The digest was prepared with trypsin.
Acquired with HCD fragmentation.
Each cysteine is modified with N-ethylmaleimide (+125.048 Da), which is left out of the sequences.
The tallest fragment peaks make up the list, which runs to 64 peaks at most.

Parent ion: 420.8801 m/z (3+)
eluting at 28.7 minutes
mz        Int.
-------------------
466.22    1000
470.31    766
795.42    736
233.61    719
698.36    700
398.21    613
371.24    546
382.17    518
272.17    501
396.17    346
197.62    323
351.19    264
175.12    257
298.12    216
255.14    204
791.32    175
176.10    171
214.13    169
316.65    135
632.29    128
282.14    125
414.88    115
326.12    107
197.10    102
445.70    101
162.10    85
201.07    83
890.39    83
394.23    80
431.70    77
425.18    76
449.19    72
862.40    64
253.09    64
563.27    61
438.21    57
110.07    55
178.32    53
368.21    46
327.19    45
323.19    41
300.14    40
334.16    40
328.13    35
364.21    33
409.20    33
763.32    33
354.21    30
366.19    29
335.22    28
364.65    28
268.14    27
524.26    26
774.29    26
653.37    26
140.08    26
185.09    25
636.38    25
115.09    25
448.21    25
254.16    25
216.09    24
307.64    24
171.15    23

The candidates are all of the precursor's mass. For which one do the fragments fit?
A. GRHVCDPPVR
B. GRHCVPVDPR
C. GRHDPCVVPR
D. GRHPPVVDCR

C = GRHDPCVVPR. The counts of b and y ions that match are 8 for A, 6 for B, 19 for C and 5 for D.

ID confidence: confident, 99%
Peak annotations:
y(1) 175.12
y(2) 272.17
y(3) 371.24
y(4) 470.31
y(5) 698.36
y(6) 795.42
y(6)^2 398.21
y(8)^2 524.26
b(2) 214.13
b(3) 351.19
b(3)^2 176.10
b(4) 466.22
b(4)^2 233.61
b(5) 563.27
b(5)^2 282.14
b(6) 791.32
b(6)^2 396.17
b(7) 890.39
b(7)^2 445.70
y(2)-H2O 254.16
y(2)-NH3 255.14
y(3)-NH3 354.21
b(2)-NH3 197.10
b(3)-NH3 334.16
b(4)-H2O 448.21
b(4)-NH3 449.19
b(6)-NH3 774.29
a(3) 323.19
a(7) 862.40
precursor-H2O^3 414.88
HD internal 253.09
PC-CO internal 298.12
CV-CO internal 300.14
PC internal 326.12
CV internal 328.13
PCV internal 425.18
immonium H 110.07